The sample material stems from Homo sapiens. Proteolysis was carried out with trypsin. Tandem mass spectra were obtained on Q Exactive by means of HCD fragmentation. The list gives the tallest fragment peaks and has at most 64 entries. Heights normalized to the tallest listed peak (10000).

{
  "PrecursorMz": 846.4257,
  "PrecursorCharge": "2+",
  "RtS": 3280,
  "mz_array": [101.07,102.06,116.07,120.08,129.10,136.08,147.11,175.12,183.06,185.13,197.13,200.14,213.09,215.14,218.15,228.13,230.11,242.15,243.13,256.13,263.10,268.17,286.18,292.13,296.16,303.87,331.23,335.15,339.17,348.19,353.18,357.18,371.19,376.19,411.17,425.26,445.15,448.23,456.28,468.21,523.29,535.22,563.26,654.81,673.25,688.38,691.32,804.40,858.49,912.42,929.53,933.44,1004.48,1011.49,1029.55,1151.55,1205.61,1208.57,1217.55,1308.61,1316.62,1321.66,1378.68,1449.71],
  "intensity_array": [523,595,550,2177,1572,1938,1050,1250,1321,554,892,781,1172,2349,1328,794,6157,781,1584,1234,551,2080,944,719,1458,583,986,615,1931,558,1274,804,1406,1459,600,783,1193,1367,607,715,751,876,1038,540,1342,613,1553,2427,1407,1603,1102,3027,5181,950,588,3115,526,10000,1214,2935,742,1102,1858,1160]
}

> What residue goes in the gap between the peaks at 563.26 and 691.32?
Gap: 128.06 | Match: glutamine (Q) | Residue mass: 128.06

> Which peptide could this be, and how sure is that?
1. ELAGLGFAELQDLC[+57.0215]R [99%]

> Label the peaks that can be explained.
1208.57 (y10), 1004.48 (y8), 1151.55 (y9), 933.44 (y7), 804.40 (y6), 215.14 (a2), 120.08 (imm F), 1378.68 (y12), 243.13 (b2), 691.32 (y5), 296.16 (b3-H2O), 371.19 (b4), 448.23 (y3), 353.18 (b4-H2O), 175.12 (y1), 1449.71 (y13), 1321.66 (y11), 563.26 (y4), 286.18 (a3), 357.18 (int LQD), 228.13 (int GLG), 242.15 (int LQ), 523.29 (b6-H2O), 335.15 (y2), 102.06 (a1), 185.13 (int LA), 101.07 (imm Q)

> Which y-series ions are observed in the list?
y1, y2, y3, y4, y5, y6, y7, y8, y9, y10, y11, y12 and y13.

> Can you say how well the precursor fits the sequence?
The deviation from the calculated m/z of 846.4247 is +1.2 ppm.

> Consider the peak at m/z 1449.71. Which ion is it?
m/z 1449.71, ion y13, the last 13 residues (AGLGFAELQDLCR), charge 1+.